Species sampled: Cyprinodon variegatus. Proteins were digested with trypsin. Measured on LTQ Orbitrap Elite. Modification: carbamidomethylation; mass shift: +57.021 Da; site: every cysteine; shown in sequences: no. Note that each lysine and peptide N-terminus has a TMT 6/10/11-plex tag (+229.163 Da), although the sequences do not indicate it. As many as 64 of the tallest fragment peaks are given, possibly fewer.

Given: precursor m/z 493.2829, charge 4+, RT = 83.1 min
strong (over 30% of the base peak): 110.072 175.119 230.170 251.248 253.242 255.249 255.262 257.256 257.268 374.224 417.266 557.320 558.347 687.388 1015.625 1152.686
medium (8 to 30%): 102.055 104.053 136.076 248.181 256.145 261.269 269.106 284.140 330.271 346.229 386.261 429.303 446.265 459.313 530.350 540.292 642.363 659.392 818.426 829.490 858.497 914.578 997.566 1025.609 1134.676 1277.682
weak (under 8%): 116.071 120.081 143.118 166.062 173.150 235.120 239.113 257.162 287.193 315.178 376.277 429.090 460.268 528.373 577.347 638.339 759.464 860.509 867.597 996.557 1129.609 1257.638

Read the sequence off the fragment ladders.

Precursor at m/z 493.2829 and 4+, hence neutral mass 1969.102 Da.

Start at 19.018 (water plus a proton) and follow the y series from the C-terminus:
y1 175.119: +156.101 = R
y3 460.268: +285.149 = a gap that fits E + R, or V + W (order open)
y4 557.320: +97.052 = P
y5 914.578: +357.258 = K(+229.16)
y6 1015.625: +101.047 = T
y7 1152.686: +137.061 = H
Going from the last y ion to the whole peptide (MH+): 817.42 = a gap, not read here

b ions in order from the N-terminus, measured from a proton (1.007):
b1 287.193: +286.186 = G with the terminal +229.16
b2 374.224: +87.031 = S
b4 558.347: +184.123 = a gap that fits A + L/I (order open)
b5 687.388: +129.041 = E
b6 818.426: +131.038 = M

Partial sequence: GS[gap 184.123]EMHTKP[gap 285.149]R.

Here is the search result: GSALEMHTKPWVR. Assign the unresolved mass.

AL weighs 184.121, for the gap of 184.123.
WV weighs 285.148, for the gap of 285.149.
The peptide's calculated mass is 1969.097 Da.

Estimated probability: 0.99
Fragment annotation: 102.06 -> E immonium, 104.05 -> M immonium, 110.07 -> H immonium, 175.12 -> y1, 230.17 -> tag ion, 239.11 -> internal HT, 256.15 -> internal PW-CO, 257.16 -> y2-NH3, 269.11 -> internal MH, 284.14 -> internal PW, 287.19 -> b1, 346.23 -> a2, 374.22 -> b2, 417.27 -> a3, 459.31 -> internal TK, 460.27 -> y3, 530.35 -> a4, 540.29 -> y4-NH3, 557.32 -> y4, 558.35 -> b4, 642.36 -> y8^2, 659.39 -> a5, 687.39 -> b5, 818.43 -> b6, 914.58 -> y5, 1015.63 -> y6, 1134.68 -> y7-H2O, 1152.69 -> y7